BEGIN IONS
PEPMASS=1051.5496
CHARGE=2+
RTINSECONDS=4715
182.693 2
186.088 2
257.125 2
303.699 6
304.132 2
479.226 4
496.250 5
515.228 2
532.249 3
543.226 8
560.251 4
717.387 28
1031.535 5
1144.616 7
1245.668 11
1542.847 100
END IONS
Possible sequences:
* ANAM(ox)GVPSLTITNVPGSTLSR (prob. 90%)
Precursor error: +0.4 ppm; Matched intensity: 91%; Cleavages seen: 7 of 20; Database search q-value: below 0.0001; Protein match: Glutamine--fructose-6-phosphate aminotransferase [isomerizing] (glmS, Q8DTY0); Position in protein: 361-381; Order not fixed by the main ion series: A1-N2, M4-V6, P7-L9, T12-V14, P15-R21
Annotation:
  186.088 b2
  257.125 b3
  304.132 int(M(ox)GV)
  496.250 b6-CH4SO
  543.226 b6-NH3
  560.251 b6
  717.387 y7
  1031.535 y10
  1144.616 y11
  1245.668 y12
  1542.847 y15

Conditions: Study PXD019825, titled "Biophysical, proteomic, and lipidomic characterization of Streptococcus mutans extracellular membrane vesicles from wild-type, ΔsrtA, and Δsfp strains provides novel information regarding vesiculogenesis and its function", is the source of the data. Organism of origin: Streptococcus mutans serotype C. The proteins underwent trypsin digestion. Spectra from Q Exactive HF.